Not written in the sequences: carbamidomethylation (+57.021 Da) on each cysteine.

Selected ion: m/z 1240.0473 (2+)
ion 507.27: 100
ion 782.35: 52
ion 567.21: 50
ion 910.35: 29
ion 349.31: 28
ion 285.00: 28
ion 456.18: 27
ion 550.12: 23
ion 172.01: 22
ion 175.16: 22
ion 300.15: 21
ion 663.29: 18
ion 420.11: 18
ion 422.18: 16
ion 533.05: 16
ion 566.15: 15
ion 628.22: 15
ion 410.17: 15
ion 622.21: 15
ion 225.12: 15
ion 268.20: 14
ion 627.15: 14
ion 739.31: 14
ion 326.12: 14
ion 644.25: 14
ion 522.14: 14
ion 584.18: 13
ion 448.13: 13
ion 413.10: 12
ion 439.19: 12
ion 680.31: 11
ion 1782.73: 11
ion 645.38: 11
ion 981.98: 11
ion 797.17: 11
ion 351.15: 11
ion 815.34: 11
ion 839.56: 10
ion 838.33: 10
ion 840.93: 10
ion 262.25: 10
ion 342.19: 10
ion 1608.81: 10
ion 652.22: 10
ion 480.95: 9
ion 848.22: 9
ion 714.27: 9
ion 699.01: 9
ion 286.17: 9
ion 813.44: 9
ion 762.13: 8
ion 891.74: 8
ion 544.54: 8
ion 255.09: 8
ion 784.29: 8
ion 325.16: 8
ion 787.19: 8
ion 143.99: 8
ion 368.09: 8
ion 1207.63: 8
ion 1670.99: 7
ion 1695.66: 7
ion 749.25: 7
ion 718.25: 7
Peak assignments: 175.16 -> y_1 +R, 262.25 -> y_2 +S, 349.31 -> y_3 +S, 420.11 -> y_4 +A, 507.27 -> y_5 +S, 622.21 -> y_6 +D, 782.35 -> y_7 +C, 910.35 -> y_8 +Q, 1608.81 -> y_16, 1695.66 -> y_17 +S, 1782.73 -> y_18 +S, 172.01 -> b_2 +NG, 285.00 -> b_3 +L, 342.19 -> b_4 +G, 456.18 -> b_5 +N, 584.18 -> b_6 +Q, 784.29 -> b_8 +LS, 839.56 -> y_17-H2O^2, 268.20 -> b_3-NH3, 325.16 -> b_4-NH3, 439.19 -> b_5-NH3, 566.15 -> b_6-H2O, 567.21 -> b_6-NH3, 680.31 -> b_7-NH3, 143.99 -> a_2
First choice: NGLGNQLSSGSHTSAASQCDSASSR [near certain, 99%]
PTMs: only the fixed ones
Precursor error: +0.4 ppm
Share of listed intensity explained: 55%
Measured neutral mass: 2478.080 Da

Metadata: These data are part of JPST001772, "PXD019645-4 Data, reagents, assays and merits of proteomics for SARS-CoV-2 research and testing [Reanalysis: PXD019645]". Enzyme: trypsin. Instrument used: Orbitrap Fusion Lumos. Fragment tolerance: 0.5 m/z.